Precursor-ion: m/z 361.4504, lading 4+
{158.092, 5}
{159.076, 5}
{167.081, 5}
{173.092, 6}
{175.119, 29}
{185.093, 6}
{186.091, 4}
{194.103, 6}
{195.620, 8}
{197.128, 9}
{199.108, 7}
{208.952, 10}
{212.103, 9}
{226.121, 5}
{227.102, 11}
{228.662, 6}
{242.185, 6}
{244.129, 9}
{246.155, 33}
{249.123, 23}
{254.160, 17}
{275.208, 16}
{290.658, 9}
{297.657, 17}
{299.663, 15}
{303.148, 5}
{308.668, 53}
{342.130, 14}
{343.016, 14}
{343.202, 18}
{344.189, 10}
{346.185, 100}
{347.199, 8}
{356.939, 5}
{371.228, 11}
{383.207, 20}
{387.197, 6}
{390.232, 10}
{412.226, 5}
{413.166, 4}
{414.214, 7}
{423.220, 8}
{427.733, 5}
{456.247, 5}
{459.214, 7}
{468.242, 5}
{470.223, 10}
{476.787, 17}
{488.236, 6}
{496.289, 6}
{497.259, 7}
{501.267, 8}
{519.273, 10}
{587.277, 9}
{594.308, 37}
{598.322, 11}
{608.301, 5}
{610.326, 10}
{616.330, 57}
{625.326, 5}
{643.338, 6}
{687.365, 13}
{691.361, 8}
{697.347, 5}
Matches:
#1 LKELNGTAPEDKK	firm, 99%
Calculated mass: 1441.7777 Da
Precursor mass error: -3.6 ppm
Explained intensity: 33%
Backbone bonds with an ion: 8 of 12
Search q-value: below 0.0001
Protein match: Phospholipase A-2-activating protein (Plaa, G3HH63)
Residues: 555-567
Precursor neutral mass: 1441.772 Da
Ions assigned: 195.620 (y3^2+) | 242.185 (b2) | 275.208 (y2) | 299.663 (y5-H2O^2+) | 308.668 (y5^2+) | 342.130 (int. PED) | 344.189 (y6^2+) | 371.228 (b3) | 390.232 (y3) | 413.166 (int. APED) | 414.214 (y8-H2O^2+) | 423.220 (y8^2+) | 470.223 (int. PEDK) | 501.267 (y4-H2O) | 519.273 (y4) | 598.322 (y5-H2O) | 616.330 (y5) | 687.365 (y6)

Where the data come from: Taxonomy: Cricetulus griseus. Experimental condition: strain: CHO-K1 (monoclonal antibody producing); material: cells; medium: SFM-II; treatment: 37 °C (no shift). Protein cleavage by trypsin. Spectra from Orbitrap Eclipse, fragmentation method HCD.